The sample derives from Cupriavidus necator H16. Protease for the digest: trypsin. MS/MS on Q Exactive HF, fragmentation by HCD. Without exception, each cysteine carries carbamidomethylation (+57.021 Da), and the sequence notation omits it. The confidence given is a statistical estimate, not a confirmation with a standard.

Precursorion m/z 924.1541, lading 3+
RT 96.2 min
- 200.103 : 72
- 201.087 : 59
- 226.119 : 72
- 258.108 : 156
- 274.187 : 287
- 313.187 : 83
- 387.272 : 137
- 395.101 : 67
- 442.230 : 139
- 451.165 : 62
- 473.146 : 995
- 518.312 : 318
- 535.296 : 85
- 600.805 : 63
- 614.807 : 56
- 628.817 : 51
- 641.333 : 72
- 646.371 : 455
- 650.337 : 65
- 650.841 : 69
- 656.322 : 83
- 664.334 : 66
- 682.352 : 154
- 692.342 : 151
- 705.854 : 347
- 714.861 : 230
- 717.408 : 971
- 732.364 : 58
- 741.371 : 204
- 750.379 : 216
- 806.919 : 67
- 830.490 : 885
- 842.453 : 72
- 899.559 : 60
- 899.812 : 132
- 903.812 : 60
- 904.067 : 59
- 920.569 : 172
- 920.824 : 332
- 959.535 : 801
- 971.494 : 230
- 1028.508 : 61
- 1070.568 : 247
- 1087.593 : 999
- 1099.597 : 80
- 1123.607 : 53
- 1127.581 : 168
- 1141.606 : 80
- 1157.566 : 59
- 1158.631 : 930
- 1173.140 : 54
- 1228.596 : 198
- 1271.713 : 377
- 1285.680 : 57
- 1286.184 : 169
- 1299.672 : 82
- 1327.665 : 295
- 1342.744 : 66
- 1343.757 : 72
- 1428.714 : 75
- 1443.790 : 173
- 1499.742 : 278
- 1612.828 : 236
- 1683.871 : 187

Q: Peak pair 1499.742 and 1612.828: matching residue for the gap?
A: Observed difference: 113.086. Matching residue: leucine or isoleucine (L/I). Residue mass: 113.084.

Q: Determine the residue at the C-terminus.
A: It is arginine (R).

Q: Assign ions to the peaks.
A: {"AQ internal": 200.10, "b2": 201.09, "GPA internal": 226.12, "b3": 258.11, "y2": 274.19, "LAQ internal": 313.19, "y3": 387.27, "LAQE internal": 442.23, "y4": 518.31, "y9-H2O²⁺": 535.30, "b12²⁺": 614.81, "y5": 646.37, "b13²⁺": 664.33, "b14-H2O²⁺": 705.85, "b14²⁺": 714.86, "y6": 717.41, "b15-H2O²⁺": 741.37, "b15²⁺": 750.38, "b16²⁺": 806.92, "y7": 830.49, "y8": 959.54, "y9-NH3": 1070.57, "y9": 1087.59, "y20²⁺": 1099.60, "y10-NH3": 1141.61, "b11": 1157.57, "y10": 1158.63, "y21²⁺": 1173.14, "b12": 1228.60, "y11": 1271.71, "y24²⁺": 1285.68, "y24²⁺+i": 1286.18, "a13": 1299.67, "b13": 1327.67, "y12": 1342.74, "y12+i": 1343.76, "b14": 1428.71, "y13": 1443.79, "b15": 1499.74, "b16": 1612.83, "b17": 1683.87}

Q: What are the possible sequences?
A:
1. AEGPAFEALRDAVTALAQELAQMIVR, probability 0.99

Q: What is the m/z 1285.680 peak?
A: At m/z 1285.680 the ion is y24²⁺, which denotes the last 24 residues (GPAFEALRDAVTALAQELAQMIVR), charge 2+.

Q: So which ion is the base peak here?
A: m/z 1087.593 is assigned as y9, that is, the last 9 residues (QELAQMIVR), charge 1+.

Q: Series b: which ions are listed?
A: b2, b3, b11, b12, b13, b14, b15, b16 and b17.

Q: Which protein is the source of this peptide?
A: Arginine biosynthesis bifunctional protein ArgJ (argJ, Q0K6N4), residues 251 to 276.